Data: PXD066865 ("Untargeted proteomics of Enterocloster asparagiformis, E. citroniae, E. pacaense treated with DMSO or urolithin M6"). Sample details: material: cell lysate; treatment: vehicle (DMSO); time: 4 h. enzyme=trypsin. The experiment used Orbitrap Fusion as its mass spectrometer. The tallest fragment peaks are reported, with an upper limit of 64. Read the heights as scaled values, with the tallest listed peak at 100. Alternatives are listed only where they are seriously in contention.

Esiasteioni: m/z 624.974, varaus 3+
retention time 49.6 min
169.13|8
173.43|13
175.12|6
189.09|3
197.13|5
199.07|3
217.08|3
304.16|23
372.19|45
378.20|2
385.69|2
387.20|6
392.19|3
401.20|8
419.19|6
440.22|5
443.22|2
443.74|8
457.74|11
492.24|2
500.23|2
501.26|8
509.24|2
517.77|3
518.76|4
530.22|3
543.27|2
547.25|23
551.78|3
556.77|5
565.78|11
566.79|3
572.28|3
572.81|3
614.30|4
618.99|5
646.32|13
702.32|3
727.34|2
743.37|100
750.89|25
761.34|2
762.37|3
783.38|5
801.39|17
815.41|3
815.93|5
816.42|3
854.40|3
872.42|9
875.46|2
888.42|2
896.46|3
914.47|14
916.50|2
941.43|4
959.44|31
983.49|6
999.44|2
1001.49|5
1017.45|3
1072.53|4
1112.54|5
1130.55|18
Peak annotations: 743.37 y6; 372.19 y6++; 959.44 y8; 304.16 y2; 547.25 y4; 1130.55 b10; 801.39 b7; 914.47 b8; 646.32 y5; 565.78 b10++; 457.74 b8++; 872.42 y7; 401.20 b7++; 169.13 internal PV-CO; 501.26 b9++; 175.12 y1; 419.19 y3; 983.49 b9-H2O; 556.77 b10-H2O++; 783.38 b7-H2O; 440.22 internal PVQD; 1001.49 b9; 197.13 internal PV; 1112.54 b10-H2O; 1072.53 y9; 614.30 b11++; 941.43 y8-H2O; 217.08 internal SE; 854.40 y7-H2O; 896.46 b8-H2O; 392.19 b7-H2O++; 189.09 internal SE-CO; 199.07 internal SE-H2O; 702.32 b6; 530.22 y4-NH3
Putative peptide: YKDHGTVISEPVQDER
How sure: 0.99
Other possibilities: nothing close
Mods: none
Theoretical neutral mass: 1871.9014 Da
Explained intensity: 78%
From protein: DNA-binding Lrp family transcriptional regulator (ABID13_002400, A0A3E2VBX4)
Residues: 140-155